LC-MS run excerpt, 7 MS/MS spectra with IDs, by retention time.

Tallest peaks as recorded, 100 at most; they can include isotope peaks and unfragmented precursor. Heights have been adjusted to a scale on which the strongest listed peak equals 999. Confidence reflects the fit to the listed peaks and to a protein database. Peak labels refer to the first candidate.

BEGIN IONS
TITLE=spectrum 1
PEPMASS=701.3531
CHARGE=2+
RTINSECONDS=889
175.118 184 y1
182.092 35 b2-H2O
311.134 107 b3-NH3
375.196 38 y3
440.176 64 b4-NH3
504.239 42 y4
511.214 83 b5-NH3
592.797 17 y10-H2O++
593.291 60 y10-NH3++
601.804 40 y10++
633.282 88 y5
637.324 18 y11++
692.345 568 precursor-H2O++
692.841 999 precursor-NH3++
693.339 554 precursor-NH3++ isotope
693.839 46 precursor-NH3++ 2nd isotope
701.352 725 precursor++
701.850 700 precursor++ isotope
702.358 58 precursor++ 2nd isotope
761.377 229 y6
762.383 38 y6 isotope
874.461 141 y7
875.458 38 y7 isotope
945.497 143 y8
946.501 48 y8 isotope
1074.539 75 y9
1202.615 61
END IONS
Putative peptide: QAQEAIKEEAER
Assignment confidence: 99%
Mods: none; Elemental formula: C57H96N18O23; Share of listed intensity explained: 99%; Precursor neutral mass: 1400.692 Da; Residues whose order the peaks leave open: A10-E11

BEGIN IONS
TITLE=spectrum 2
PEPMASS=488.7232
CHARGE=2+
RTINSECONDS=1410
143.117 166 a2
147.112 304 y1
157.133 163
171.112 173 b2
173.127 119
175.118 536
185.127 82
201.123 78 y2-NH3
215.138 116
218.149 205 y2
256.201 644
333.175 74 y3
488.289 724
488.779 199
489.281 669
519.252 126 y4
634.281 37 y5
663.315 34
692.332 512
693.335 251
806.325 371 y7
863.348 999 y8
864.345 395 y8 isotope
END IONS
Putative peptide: LGGDDWDAK
Assignment confidence: 99%
Mods: none; Elemental formula: C42H61N11O16; Share of listed intensity explained: 42%; Precursor neutral mass: 975.432 Da; Residues whose order the peaks leave open: G3-D4

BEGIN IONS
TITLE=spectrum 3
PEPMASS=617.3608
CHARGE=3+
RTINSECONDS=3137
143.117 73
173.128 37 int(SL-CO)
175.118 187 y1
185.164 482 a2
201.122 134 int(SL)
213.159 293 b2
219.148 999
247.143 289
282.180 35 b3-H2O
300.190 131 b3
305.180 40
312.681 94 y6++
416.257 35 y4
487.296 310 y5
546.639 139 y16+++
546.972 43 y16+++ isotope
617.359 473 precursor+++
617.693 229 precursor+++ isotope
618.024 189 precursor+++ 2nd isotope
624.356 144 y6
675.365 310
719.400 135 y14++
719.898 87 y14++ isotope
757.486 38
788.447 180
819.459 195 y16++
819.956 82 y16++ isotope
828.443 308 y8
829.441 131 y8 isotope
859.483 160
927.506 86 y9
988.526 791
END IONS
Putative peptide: LVSLKDGPIVGFHAIGAR
Assignment confidence: 99%
Mods: none; Elemental formula: C85H140N24O22; Share of listed intensity explained: 58%; Precursor neutral mass: 1849.061 Da; Residues whose order the peaks leave open: L1-V2, K5-I9, G11-F12, I15-A17

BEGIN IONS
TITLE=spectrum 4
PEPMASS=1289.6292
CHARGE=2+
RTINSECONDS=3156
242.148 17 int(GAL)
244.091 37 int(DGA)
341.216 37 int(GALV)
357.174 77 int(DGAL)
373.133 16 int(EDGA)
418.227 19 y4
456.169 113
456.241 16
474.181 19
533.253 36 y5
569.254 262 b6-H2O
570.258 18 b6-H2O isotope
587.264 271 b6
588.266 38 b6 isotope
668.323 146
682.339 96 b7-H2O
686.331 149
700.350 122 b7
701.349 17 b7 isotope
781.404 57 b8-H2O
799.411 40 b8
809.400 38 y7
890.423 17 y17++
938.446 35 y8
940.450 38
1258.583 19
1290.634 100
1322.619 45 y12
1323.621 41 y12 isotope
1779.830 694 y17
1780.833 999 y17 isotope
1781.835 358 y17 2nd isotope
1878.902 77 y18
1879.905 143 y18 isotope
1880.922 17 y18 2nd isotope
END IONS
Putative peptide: ITEDGALVPSSSVGNNVEYLDAAEK
Assignment confidence: 90%
Mods: none; Elemental formula: C110H176N28O43; Share of listed intensity explained: 86%; Precursor neutral mass: 2577.244 Da; Residues whose order the peaks leave open: I1-A6, P9-V13, G14-V17, Y19-L20, A22-K25

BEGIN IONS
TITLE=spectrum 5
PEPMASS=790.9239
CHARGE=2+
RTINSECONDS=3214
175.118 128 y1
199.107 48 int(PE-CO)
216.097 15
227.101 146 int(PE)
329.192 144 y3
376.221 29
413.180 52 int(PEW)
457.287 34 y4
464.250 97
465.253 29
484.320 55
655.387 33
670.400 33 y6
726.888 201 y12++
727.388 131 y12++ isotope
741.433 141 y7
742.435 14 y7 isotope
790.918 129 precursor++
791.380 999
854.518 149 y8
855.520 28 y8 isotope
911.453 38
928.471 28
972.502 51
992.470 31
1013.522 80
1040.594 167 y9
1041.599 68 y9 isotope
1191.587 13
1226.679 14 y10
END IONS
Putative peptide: GAPEWWIANVKPGR
Assignment confidence: 99%
Mods: none; Elemental formula: C74H109N21O18; Share of listed intensity explained: 52%; Precursor neutral mass: 1579.833 Da; Residues whose order the peaks leave open: G1-A2, P3-E4, N9-V10, P12-G13

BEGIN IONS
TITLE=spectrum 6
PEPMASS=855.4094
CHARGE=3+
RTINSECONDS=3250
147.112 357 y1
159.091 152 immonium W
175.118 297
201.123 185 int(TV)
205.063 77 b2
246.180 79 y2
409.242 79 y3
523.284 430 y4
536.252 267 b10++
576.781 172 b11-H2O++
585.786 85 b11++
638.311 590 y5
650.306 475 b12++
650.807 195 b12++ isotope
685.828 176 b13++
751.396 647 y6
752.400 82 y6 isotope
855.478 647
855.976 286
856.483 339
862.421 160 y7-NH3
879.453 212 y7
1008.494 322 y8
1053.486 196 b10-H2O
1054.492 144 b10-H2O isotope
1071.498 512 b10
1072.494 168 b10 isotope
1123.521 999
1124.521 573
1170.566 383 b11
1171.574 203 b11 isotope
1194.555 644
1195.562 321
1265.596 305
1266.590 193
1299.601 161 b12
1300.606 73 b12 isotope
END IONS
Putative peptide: GM[Oxidation]WGPRPTATVEAANEQLDNYVK via the M+1 peak
Assignment confidence: 85%
Could also be: anything else 15%
Mods: oxidation on M2; Elemental formula: C111H171N31O37S; Share of listed intensity explained: 59%; Precursor neutral mass: 2563.206 Da (M+1 peak); Residues whose order the peaks leave open: G1-M2, W3-T10, A14-N15

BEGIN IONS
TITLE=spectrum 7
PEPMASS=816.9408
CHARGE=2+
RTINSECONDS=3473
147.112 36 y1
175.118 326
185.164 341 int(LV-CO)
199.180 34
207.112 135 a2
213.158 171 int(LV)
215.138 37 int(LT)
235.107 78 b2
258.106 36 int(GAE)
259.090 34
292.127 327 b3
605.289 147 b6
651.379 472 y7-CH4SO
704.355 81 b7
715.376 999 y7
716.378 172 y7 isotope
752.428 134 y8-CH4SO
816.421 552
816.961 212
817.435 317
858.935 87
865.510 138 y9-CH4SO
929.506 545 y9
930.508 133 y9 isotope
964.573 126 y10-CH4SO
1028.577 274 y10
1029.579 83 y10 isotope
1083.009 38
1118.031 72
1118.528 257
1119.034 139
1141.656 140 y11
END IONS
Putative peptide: AYGAELVLTPGPLGM[Oxidation]K
Assignment confidence: 90%
Mods: oxidation on M15; Elemental formula: C74H121N17O22S; Share of listed intensity explained: 69%; Precursor neutral mass: 1631.867 Da; Residues whose order the peaks leave open: A1-Y2, A4-E5, L8-T9, P10-M15

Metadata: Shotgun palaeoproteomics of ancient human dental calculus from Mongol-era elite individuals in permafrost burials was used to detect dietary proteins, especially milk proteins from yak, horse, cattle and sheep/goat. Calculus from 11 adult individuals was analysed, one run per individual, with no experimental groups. Dental calculus demineralised and proteins extracted by SP3 modified for calculus, trypsin digestion; nanoLC on C18 HSS T3 column, Q Exactive or Q Exactive HF, data-dependent top-12 HCD. Sample conditions: organism: Homo sapiens; material: dental calculus (archaeological); extract: SP3 protein extraction, trypsin digest. Digested with trypsin.